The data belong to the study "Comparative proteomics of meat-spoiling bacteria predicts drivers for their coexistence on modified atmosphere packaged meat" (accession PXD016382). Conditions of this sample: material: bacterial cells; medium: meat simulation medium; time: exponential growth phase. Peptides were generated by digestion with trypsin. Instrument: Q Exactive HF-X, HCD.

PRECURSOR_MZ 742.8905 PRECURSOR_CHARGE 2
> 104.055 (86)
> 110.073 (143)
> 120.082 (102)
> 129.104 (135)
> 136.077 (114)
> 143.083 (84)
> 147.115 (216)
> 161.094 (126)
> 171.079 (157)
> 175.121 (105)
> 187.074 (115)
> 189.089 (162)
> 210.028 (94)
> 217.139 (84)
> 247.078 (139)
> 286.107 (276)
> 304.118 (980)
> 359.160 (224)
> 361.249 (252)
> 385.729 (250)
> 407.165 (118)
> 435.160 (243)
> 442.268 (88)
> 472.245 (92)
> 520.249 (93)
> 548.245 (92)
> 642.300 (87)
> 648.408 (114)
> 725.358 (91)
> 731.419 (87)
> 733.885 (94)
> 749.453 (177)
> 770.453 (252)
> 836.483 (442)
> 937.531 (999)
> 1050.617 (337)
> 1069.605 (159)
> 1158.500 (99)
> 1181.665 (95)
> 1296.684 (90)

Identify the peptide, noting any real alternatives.
STDMLTSTSTVTIK (prob. 99%)

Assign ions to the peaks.
937.531 [y9], 304.118 [b3], 836.483 [y8], 1050.617 [y10], 286.107 [b3-H2O], 361.249 [y3], 435.160 [b4], 147.115 [y1], 749.453 [y7], 189.089 [b2], 171.079 [b2-H2O], 247.078 [int(DM)], 129.104 [y1-H2O], 161.094 [a2], 407.165 [a4], 1181.665 [y11], 733.885 [prec-H2O++], 520.249 [a5], 548.245 [b5], 1296.684 [y12], 104.055 [imm M]

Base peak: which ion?
For m/z 937.531, the assignment is y9: the last 9 residues (TSTSTVTIK), charge 1+.